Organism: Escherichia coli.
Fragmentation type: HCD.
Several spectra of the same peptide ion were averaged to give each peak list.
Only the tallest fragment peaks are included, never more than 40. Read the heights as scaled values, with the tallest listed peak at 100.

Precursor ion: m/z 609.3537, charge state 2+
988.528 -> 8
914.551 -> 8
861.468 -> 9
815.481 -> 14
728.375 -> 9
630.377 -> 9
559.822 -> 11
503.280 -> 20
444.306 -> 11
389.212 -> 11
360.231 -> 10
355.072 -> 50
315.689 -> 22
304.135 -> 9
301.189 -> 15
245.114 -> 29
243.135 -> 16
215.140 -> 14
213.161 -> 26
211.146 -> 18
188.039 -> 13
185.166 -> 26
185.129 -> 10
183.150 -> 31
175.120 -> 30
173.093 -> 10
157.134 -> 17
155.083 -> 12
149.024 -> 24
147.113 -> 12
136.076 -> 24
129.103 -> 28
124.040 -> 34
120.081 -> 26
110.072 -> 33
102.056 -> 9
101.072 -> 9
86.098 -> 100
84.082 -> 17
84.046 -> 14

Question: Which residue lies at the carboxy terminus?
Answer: Arginine, written R.

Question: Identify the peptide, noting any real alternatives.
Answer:
#1 VLFIDADLRR (prob. 0.99)

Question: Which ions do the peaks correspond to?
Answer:
imm L/I 86.10
imm F 120.08
y1 175.12
a2 185.17
b2 213.16
y5^2+ 315.69
b3 360.23
y3 444.31
y8^2+ 503.28
y9^2+ 559.82
y5 630.38
y6-NH3 728.38
y8-NH3 988.53

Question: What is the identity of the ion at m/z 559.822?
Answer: m/z 559.822 is assigned as y9^2+, that is, the last 9 residues (LFIDADLRR), charge 2+.